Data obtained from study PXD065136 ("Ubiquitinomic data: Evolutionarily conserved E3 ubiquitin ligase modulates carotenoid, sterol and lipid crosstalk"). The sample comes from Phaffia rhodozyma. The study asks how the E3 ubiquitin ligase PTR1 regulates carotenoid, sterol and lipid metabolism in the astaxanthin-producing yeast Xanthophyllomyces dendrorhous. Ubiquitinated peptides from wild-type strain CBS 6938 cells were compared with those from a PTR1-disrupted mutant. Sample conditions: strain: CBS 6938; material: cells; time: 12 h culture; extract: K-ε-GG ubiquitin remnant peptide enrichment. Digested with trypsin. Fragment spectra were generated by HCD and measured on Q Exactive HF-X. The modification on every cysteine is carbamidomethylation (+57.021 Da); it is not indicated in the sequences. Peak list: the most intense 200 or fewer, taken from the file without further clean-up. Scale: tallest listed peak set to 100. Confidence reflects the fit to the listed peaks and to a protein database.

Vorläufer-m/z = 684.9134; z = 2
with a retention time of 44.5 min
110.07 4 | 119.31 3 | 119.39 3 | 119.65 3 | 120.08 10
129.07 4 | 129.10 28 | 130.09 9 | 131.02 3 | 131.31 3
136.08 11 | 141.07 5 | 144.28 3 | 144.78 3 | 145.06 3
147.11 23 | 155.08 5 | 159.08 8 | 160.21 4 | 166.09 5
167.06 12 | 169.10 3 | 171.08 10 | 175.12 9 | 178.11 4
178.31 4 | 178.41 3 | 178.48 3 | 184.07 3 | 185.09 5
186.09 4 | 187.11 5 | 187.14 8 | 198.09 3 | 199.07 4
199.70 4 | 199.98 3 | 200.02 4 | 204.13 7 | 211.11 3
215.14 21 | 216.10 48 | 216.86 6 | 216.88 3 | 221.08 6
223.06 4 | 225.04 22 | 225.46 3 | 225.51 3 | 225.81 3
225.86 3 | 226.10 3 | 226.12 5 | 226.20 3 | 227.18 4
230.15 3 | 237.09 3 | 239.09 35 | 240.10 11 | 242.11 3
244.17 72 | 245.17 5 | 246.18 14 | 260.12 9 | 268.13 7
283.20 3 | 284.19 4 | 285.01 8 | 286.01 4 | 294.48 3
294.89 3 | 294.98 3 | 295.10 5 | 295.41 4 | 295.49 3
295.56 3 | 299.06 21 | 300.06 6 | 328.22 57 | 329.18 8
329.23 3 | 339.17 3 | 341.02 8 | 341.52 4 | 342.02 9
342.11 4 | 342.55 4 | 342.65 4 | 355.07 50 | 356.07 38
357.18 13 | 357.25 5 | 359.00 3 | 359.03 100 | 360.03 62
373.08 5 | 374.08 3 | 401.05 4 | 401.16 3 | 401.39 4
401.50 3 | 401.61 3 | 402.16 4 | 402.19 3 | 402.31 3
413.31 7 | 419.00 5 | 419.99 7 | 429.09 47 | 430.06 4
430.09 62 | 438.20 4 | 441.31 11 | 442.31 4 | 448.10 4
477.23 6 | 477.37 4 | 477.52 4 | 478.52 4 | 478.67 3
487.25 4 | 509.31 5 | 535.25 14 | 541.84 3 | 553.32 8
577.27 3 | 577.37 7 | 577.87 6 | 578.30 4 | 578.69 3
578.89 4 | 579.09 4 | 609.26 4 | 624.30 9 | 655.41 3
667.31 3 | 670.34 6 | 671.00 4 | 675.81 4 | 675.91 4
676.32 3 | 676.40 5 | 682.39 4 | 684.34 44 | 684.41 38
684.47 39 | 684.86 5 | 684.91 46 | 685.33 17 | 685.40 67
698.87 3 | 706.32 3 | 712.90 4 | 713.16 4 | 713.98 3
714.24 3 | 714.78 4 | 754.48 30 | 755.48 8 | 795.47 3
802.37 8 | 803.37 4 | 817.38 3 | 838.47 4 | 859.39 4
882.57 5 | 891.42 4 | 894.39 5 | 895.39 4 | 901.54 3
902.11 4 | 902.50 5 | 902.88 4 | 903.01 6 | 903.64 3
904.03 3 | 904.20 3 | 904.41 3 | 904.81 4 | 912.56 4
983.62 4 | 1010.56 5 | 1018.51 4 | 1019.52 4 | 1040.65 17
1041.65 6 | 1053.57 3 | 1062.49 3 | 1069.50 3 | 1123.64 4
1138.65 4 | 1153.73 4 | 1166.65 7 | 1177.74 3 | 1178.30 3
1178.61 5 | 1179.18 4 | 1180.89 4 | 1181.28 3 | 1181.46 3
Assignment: TNIGTKPGQLLVK
Probability: 99%
Mods: none | Precursor mass error: -1.0 ppm | Intensity explained: 17% | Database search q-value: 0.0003 | From protein: Uncharacterized protein (A0A0F7SJA4) | Precursor neutral mass: 1367.812 Da | Residues whose order the peaks leave open: T1-N2, P7-L10
Labelled peaks: 216.10 (b2) | 684.91 (prec^2) | 754.48 (y7) | 129.10 (y1-H2O) | 147.11 (y1) | 1040.65 (y10) | 246.18 (y2) | 130.09 (y1-NH3) | 329.18 (b3) | 755.48 (y7 M+1) | 553.32 (b11-H2O^2) | 577.37 (y11^2) | 1041.65 (y10 M+1) | 577.87 (y11^2 M+1) | 882.57 (y8) | 676.40 (prec-NH3^2) | 1010.56 (b10) | 675.91 (prec-H2O^2) | 487.25 (b5) | 983.62 (y9) | 1153.73 (y11) | 1123.64 (b11) | 199.07 (b2-NH3) | 198.09 (b2-H2O)